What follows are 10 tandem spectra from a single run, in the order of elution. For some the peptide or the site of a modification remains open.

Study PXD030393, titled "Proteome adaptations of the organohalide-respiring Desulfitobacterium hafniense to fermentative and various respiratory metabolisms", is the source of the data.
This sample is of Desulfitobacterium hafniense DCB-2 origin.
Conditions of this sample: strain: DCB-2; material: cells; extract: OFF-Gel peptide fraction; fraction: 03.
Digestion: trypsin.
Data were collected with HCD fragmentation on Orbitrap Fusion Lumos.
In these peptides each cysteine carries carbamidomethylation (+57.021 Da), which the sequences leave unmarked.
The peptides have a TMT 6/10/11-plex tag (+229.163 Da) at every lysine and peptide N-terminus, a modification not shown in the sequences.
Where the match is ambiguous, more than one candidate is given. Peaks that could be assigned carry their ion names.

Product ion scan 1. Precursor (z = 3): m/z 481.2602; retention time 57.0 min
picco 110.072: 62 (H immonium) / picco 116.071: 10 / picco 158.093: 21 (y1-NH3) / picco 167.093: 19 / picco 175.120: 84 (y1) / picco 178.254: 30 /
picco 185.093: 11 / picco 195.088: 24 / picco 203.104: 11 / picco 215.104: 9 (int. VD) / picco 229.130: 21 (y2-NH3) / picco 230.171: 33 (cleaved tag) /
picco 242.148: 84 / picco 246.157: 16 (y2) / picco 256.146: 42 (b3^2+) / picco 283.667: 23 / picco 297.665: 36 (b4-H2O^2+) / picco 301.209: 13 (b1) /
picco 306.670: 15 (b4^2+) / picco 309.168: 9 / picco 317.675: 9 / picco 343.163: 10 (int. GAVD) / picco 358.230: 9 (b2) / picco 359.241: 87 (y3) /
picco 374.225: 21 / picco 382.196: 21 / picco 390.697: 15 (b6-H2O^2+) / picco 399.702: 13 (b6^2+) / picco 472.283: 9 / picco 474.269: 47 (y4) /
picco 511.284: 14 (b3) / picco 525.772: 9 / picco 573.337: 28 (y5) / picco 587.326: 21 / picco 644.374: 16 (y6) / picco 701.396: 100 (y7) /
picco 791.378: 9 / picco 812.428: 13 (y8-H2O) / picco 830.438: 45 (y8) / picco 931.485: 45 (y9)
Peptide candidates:
1) AGH(ox)TEGAVDLAR | favoured, 70%
2) another sequence or form | outside chance, 30%

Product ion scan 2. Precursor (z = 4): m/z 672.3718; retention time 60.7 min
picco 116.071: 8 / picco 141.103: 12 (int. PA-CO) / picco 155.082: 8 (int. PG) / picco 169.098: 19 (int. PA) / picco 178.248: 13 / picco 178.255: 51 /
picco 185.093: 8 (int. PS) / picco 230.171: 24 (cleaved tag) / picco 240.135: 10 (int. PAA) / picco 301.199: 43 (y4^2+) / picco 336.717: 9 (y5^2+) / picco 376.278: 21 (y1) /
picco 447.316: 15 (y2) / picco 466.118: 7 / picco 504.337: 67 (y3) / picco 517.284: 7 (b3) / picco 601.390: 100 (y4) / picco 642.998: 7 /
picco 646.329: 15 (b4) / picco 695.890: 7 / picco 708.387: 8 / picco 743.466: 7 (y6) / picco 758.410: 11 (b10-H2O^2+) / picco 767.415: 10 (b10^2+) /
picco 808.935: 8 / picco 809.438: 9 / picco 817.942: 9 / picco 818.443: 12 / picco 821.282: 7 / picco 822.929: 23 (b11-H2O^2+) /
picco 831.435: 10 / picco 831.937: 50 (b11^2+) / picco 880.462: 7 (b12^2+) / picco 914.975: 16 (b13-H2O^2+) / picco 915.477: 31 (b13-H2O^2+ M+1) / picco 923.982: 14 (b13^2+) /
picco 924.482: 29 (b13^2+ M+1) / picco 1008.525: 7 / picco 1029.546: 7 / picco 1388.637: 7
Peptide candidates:
1) SAEEP(ox)KQTSTEPSPAAPGAK | favoured, 70%
2) another sequence or form | outside chance, 30%

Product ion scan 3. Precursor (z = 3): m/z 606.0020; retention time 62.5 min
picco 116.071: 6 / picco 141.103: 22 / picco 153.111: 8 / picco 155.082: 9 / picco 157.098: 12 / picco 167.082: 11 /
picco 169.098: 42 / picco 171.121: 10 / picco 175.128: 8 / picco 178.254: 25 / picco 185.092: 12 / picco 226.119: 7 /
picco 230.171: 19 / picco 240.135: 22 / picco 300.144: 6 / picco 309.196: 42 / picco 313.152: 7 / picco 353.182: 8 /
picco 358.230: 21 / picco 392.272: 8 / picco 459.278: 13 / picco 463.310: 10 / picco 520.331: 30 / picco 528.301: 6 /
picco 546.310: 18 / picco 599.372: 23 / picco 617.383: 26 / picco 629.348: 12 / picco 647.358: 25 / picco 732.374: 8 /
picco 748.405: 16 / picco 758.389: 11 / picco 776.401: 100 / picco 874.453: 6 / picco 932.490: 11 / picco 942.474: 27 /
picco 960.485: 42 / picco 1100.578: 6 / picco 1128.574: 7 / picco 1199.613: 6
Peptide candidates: unassigned

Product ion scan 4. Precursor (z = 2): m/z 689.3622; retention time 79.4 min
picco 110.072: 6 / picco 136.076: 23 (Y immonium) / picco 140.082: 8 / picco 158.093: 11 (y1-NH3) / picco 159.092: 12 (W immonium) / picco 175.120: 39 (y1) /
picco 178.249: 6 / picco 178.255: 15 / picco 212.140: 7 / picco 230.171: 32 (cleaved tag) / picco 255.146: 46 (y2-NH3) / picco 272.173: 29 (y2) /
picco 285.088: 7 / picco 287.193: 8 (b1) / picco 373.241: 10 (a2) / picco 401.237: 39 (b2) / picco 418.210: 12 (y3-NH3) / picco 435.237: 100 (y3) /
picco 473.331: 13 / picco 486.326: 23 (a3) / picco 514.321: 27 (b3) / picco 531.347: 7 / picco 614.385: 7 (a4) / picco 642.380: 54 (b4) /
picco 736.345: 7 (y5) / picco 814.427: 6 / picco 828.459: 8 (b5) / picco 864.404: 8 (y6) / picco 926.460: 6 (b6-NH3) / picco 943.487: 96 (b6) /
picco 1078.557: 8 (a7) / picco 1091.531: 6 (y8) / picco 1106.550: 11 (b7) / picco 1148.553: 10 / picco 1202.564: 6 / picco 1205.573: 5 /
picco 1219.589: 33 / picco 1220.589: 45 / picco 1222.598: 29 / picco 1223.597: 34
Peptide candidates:
1) GNIQWDYPR | secure, 99%
Mods: only the fixed ones; Monoisotopic mass: 1376.7040 Da; Bond coverage: 8 of 8

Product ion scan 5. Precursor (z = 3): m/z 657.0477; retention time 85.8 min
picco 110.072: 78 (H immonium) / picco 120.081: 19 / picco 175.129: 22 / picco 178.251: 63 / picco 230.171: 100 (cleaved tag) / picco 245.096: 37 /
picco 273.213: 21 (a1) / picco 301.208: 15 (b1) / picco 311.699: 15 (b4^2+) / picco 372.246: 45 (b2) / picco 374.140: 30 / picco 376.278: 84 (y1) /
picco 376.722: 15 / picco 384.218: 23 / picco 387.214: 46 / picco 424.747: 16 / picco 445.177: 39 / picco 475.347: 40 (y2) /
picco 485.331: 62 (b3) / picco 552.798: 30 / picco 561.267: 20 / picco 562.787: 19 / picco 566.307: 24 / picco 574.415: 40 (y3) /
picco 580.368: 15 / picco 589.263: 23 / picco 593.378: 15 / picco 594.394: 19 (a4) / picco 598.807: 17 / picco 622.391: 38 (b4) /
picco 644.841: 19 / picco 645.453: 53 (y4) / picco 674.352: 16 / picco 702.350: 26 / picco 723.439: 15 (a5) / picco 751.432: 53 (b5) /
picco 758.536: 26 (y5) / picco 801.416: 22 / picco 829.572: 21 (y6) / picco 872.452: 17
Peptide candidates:
1) AALHEP(ox)M(ox)EALAVVK | uncertain, 55%
2) another sequence or form | uncertain, 45%

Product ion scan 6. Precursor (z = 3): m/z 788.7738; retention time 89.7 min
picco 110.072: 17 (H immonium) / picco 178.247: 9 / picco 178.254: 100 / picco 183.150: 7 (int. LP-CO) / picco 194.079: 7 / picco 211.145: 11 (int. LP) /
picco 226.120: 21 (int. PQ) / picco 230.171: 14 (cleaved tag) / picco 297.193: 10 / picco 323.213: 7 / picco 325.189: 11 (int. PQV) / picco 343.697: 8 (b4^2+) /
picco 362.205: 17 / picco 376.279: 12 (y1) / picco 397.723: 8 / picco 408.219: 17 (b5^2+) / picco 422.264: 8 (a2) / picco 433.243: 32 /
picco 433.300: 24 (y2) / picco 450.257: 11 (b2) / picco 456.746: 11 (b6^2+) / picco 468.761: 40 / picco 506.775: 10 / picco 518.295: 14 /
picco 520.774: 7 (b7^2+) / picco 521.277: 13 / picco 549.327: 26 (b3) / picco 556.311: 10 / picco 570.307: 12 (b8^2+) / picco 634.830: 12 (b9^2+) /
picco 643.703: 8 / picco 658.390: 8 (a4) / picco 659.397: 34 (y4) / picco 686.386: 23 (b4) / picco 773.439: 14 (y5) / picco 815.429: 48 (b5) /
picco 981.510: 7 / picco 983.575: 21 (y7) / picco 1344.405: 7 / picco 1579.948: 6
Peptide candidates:
1) GYVHEPQVELPLNPQ(deam)GK | secure, 98%
Mods: deamidation on Q15; Monoisotopic mass: 2363.2891 Da; Bond coverage: 13 of 16

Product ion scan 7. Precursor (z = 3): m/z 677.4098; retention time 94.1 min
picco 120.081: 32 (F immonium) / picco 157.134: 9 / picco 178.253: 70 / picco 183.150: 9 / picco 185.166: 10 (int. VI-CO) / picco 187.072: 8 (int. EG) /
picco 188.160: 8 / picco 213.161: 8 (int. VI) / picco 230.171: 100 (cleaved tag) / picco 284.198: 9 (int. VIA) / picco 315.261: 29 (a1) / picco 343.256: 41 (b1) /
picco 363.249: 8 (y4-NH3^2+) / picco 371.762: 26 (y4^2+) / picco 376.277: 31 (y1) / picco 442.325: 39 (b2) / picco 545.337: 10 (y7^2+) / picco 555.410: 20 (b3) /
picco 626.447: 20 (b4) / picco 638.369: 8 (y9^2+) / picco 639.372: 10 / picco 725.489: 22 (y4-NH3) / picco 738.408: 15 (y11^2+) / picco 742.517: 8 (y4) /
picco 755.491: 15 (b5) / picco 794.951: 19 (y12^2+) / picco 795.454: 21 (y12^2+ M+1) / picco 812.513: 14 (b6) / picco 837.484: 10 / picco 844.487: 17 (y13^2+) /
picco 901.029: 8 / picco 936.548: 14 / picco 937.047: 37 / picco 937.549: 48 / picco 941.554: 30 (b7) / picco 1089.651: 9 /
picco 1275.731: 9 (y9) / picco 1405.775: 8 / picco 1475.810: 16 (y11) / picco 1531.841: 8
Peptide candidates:
1) IVIAEGEFAEPIRK | secure, 99%
Mods: only the fixed ones; Monoisotopic mass: 2029.1978 Da; Bond coverage: 9 of 13

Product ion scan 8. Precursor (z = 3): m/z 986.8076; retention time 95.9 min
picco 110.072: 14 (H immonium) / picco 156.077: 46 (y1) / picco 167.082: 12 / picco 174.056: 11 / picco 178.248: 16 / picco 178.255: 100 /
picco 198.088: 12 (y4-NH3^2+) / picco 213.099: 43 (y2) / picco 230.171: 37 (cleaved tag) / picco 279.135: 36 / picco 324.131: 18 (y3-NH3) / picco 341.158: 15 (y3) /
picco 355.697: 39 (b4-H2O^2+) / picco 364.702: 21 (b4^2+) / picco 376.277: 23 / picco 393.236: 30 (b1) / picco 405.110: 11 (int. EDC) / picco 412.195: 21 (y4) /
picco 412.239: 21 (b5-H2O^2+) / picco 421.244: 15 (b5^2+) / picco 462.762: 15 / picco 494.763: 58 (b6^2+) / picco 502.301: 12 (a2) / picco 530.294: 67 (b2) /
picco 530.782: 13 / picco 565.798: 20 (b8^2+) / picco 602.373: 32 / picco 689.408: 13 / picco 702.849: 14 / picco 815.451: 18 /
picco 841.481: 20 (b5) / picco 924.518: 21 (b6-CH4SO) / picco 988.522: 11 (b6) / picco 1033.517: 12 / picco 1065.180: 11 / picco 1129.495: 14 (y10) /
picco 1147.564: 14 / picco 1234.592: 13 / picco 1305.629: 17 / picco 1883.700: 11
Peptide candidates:
1) YHPTLM(ox)AASGEQAVQSLEDCIAQGH | probable, 90%
Mods: oxidation on M6; Monoisotopic mass: 2957.3850 Da; Bond coverage: 11 of 24

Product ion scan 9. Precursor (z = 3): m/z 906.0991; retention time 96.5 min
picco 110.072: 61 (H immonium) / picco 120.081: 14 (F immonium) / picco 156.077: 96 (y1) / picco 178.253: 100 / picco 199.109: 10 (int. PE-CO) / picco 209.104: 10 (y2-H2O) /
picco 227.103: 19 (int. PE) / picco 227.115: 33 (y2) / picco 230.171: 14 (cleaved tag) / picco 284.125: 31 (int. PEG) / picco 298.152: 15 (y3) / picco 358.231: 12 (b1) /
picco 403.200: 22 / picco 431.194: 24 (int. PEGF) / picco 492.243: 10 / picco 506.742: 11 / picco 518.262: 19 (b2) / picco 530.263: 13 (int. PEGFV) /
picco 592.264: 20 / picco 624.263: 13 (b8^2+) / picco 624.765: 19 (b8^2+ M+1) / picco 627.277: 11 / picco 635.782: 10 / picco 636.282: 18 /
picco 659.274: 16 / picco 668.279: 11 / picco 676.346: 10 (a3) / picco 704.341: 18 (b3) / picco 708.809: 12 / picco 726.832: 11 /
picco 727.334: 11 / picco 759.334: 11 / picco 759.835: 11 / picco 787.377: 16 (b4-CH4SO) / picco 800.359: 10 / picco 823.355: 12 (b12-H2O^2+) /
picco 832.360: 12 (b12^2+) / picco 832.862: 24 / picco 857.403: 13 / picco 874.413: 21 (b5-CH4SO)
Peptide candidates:
1) QCWM(ox)SHGDSVTELPEGFVIAAH | favoured, 80%
2) QCWMSH(ox)GDSVTELPEGFVIAAH | outside chance, 5%

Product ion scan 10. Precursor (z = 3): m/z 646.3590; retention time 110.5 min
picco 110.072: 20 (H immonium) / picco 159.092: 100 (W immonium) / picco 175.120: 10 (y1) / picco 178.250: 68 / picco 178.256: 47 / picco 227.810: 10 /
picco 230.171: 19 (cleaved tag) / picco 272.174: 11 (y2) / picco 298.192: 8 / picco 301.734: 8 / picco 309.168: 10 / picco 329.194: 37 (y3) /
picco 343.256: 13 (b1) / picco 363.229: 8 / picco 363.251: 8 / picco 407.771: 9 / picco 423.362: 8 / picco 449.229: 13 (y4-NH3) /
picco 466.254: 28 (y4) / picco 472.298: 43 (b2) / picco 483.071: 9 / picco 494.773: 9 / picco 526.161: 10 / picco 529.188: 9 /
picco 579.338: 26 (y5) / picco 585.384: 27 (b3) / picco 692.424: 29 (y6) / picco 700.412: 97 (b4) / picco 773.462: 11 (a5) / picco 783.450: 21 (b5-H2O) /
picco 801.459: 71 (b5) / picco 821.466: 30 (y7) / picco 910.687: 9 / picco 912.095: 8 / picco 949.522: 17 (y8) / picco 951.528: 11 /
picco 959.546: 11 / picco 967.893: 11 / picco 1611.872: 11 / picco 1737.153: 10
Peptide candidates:
1) LEIDTWQELLHGPR as its M+1 isotope | secure, 99%
Mods: only the fixed ones; Monoisotopic mass: 1935.0417 Da; Bond coverage: 13 of 13